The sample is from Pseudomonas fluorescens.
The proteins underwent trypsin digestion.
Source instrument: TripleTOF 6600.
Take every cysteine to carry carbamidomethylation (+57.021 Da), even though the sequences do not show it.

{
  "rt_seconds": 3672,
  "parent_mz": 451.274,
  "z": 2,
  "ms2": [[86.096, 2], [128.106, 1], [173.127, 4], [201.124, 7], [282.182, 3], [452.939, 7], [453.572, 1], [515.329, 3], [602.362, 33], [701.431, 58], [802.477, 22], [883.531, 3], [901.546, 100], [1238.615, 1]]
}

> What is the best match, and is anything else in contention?
VTVSNLLR
ID confidence: 99%

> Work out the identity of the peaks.
| m/z | ion |
|---|---|
| 901.546 | parent |
| 701.431 | y6 |
| 602.362 | y5 |
| 802.477 | y7 |
| 201.124 | b2 |
| 173.127 | a2 |
| 282.182 | b3-H2O |
| 515.329 | y4 |
| 86.096 | L/I immonium |